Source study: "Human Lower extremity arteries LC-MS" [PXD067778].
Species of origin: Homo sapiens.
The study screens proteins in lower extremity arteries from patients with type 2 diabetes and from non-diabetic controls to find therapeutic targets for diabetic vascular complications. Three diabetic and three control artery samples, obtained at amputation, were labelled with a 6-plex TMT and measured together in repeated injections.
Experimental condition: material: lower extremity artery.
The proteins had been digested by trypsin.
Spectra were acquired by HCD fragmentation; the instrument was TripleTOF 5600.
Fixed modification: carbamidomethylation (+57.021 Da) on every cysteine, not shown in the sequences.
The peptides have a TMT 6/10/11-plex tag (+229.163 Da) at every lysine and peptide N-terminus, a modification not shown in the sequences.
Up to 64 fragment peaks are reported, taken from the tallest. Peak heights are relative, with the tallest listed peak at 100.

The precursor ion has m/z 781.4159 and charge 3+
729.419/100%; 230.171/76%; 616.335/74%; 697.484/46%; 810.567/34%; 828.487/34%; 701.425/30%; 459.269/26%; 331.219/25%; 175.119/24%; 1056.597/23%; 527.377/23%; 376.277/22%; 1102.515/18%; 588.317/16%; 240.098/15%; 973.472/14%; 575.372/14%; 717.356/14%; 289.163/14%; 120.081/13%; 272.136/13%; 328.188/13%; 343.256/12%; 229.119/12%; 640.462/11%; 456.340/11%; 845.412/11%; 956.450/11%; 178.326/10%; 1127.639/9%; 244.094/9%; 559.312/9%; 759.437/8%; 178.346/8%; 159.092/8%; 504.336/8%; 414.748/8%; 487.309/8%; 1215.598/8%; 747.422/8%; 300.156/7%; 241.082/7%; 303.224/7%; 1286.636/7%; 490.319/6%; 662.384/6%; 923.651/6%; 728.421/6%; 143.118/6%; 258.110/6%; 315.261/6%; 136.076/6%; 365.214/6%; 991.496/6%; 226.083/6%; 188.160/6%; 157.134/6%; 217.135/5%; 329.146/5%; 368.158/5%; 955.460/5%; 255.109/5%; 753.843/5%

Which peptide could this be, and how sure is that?
1) TPMGIVLDALEQQEEGINR, confident

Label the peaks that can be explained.
175.119  y1
229.119  int(LD)
230.171  intact tag
240.098  int(EQ-H2O)
258.110  int(EQ)
272.136  y2-NH3
289.163  y2
300.156  int(LDA)
303.224  a1
328.188  int(VLD)
331.219  b1
459.269  y4
559.312  b3
588.317  y5
616.335  b4
701.425  a5
717.356  y6
729.419  b5
828.487  b6
845.412  y7
955.460  y8-H2O
956.450  y8-NH3
973.472  y8
1056.597  b8
1102.515  y9
1127.639  b9
1215.598  y10
1286.636  y11
Further peaks fit a co-eluting peptide: ILAIGLINEALDEGDAQK [z=3] - y1 376.277, b2 456.340, y2 504.336, b3 527.377, y3 575.372, b4 640.462, b5 697.484, y5 747.422, b6 810.567, b7 923.651, y7 991.496